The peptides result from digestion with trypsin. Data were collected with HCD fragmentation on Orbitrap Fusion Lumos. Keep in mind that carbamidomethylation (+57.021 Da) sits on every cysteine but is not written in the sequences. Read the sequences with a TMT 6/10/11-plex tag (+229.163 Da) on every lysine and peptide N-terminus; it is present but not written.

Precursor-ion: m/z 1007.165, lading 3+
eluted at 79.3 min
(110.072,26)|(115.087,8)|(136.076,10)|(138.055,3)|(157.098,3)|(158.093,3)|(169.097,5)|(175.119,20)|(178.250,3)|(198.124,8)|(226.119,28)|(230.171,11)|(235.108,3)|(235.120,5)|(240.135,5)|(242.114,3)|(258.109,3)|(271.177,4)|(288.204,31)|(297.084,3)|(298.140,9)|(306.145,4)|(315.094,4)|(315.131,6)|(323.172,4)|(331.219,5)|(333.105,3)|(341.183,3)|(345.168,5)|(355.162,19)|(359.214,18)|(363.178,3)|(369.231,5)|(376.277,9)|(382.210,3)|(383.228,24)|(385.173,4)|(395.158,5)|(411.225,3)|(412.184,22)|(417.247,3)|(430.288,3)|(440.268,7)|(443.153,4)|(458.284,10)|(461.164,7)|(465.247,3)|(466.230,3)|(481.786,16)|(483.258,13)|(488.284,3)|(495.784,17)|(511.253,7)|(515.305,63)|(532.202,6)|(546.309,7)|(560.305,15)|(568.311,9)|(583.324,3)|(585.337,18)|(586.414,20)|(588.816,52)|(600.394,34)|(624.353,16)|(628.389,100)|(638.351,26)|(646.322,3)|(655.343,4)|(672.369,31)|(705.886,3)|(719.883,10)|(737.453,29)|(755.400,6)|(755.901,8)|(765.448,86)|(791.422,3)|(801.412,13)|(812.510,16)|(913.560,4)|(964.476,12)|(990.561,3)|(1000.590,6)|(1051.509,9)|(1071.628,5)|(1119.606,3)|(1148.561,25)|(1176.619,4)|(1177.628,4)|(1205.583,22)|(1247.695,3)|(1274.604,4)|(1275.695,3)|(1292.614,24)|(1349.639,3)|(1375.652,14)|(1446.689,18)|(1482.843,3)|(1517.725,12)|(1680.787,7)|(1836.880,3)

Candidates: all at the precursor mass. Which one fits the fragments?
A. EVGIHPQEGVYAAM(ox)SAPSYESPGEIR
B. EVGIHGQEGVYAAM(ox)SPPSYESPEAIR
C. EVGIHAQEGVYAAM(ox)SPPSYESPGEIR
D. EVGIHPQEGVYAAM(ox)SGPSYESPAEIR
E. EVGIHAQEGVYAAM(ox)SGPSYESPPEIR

Answer: D

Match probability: 0.99
Annotated peaks:
628.39  b4
765.45  b5
515.31  b3
588.82  b9(2+)
600.39  a4
288.20  y2
672.37  y6
737.45  a5
226.12  PQ internal
110.07  immonium H
638.35  b10(2+)
1148.56  y10
383.23  b5(2+)
1292.61  y12
1205.58  y11
412.18  PQEG internal
175.12  y1
355.16  PQE internal
359.21  b1
1446.69  y14-64
585.34  y5
495.78  b7(2+)
560.31  b8(2+)
1375.65  y13-64
801.41  y7
1517.73  y15-64
964.48  y8
230.17  cleaved tag
458.28  b2
136.08  immonium Y
719.88  b11(2+)
568.31  y5-17
1051.51  y9
298.14  PAE internal
198.12  PQ-28 internal
755.90  b12(2+) 13C
440.27  b2-18
511.25  PQEGV internal
1680.79  y16-64
755.40  b12(2+)
315.13  QEG internal
331.22  a1
235.12  HP internal
169.10  PA internal
271.18  y2-17
385.17  ESPA internal
1177.63  b9 13C
306.15  YAA internal
1176.62  b9
655.34  y6-17
1274.60  y12-18
430.29  a2
417.25  y3
157.10  VG internal
258.11  QE internal
411.23  PAEI internal
235.11  YA internal
158.09  y1-17
242.11  SGP internal
990.56  b7
1836.88  y18-64
1119.61  b8
1247.70  a10
1275.70  b10
363.18  HPQ internal
488.28  y4